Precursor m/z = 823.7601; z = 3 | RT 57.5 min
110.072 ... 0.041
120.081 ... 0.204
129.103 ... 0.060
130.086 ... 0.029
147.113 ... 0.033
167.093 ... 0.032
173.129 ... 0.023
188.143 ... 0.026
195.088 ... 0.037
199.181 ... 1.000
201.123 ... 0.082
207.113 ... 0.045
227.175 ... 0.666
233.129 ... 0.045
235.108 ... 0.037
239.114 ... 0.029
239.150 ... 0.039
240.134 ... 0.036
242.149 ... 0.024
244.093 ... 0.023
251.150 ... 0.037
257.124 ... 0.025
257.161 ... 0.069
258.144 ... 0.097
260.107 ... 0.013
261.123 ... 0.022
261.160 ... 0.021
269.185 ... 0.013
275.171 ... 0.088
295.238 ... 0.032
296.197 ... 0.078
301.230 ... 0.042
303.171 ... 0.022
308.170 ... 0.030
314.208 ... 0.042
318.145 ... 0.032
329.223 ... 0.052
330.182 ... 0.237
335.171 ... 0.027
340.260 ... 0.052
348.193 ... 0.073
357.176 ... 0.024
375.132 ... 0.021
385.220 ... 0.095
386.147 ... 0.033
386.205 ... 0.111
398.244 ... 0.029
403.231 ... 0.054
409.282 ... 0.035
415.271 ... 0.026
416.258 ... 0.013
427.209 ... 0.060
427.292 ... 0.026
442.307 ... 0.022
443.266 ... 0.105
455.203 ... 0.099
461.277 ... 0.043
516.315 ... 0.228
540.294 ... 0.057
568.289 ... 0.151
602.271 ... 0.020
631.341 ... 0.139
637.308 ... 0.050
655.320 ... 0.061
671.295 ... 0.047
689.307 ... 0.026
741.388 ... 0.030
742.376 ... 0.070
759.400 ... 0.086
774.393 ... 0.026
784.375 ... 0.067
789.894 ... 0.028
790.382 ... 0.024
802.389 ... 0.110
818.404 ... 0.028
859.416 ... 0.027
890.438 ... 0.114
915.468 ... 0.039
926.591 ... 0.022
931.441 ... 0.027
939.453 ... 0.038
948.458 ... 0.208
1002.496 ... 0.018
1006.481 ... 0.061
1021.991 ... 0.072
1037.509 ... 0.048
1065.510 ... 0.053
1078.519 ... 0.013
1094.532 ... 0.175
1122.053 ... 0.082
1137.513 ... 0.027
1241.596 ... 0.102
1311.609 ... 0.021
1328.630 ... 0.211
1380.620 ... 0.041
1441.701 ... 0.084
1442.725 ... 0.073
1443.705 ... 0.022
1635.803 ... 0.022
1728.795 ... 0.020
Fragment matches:
147.11	y1 +K
275.17	y2 +Q
403.23	y3 +Q
516.32	y4 +L
631.34	y5 +D
759.40	y6 +Q
890.44	y7 +M
1037.51	y8 +F
1094.53	y9 +G
1241.60	y10 +F
1328.63	y11 +S
789.89	y13^2 +HL
1635.80	y14 +G
818.40	y14^2
948.46	y16^2 +PY
1021.99	y17^2 +F
1065.51	y18^2 +S
1122.05	y19^2 +L
227.18	b2 +LL
340.26	b3 +L
427.29	b4 +S
129.10	y1-18
130.09	y1-17
257.16	y2-18
258.14	y2-17
385.22	y3-18
386.21	y3-17
741.39	y6-18
742.38	y6-17
1311.61	y11-17
939.45	y16-18^2
409.28	b4-18
199.18	a2
167.09	internal-GH-28
173.13	internal-LS-28
195.09	internal-GH
201.12	internal-LS
207.11	internal-SF-28
233.13	internal-PY-28
235.11	internal-SF
242.15	internal-LQ
244.09	internal-QD
251.15	internal-HL
257.12	internal-QQ
260.11	internal-MQ
261.12	internal-PY
296.20	internal-LLS-18
308.17	internal-GHL
314.21	internal-LLS
318.15	internal-PYG
330.18	internal-LSF-18
348.19	internal-LSF
357.18	internal-QDL
375.13	internal-MQD
455.20	internal-PYGH
461.28	internal-LLSF
568.29	internal-PYGHL
655.32	internal-PYGHLS
110.07	imm. H
120.08	imm. F
Best hit: LLLSFPYGHLSFGFMQDLQQK, probability 0.99
Calculated mass: 2468.2562 Da
Mass error: +0.9 ppm
Cleavages seen: 17 of 20
Source protein: Macrosialin (CD68, P34810)
Residues: 214-234
Organism: Homo sapiens

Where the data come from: The sample comes from Homo sapiens. The fragmentation method was HCD.